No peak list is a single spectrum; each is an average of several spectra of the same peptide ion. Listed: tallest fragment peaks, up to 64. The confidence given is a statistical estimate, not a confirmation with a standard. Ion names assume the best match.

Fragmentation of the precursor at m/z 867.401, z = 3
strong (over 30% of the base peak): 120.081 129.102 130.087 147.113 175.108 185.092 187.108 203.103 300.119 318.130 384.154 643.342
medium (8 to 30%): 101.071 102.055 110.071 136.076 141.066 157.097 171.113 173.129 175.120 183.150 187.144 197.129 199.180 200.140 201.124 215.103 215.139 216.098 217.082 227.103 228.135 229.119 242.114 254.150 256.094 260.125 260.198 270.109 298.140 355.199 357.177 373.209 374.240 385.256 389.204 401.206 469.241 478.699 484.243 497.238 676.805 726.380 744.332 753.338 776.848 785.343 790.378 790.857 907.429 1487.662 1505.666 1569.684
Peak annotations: immonium E 102.06; y1-H2O 129.10; y1-NH3 130.09; y1 147.11; int(GV) 157.10; int(VT-CO) 173.13; a2 175.11; b2-H2O 185.09; int(DV-CO) 187.11; int(TI-CO) 187.14; int(TI-H2O) 197.13; int(NI-CO) 200.14; int(VT) 201.12; b2 203.10; int(DV) 215.10; int(TI) 215.14; int(TD) 217.08; int(NI) 228.14; int(VE) 229.12; int(TGT-H2O) 242.11; int(TGT) 260.13; y2 260.20; int(PGD) 270.11; b3-H2O 300.12; b3 318.13; int(TGTI) 373.21; y3 374.24; int(PGDN) 384.15; int(GTIE) 401.21; int(PGDNI) 497.24; y6 643.34; y7-CH4SO 726.38; y14-CH4SO^2 753.34; y14^2 785.34; y7 790.38; y14-CH4SO 1505.67; y14 1569.68
Candidate peptides: {"TTDVTGTIELPEGVEMVM[+15.9949]PGDNIK + a potassium ion in place of a proton (+37.956 Da) (site open)": 0.70, "TTDVTGTIELPEGVEM[+15.9949]VMPGDNIK and a potassium ion in place of a proton (+37.956 Da), position not fixed by the fragments": 0.15}

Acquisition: The sample originates from Escherichia coli. Fragmentation technique: HCD.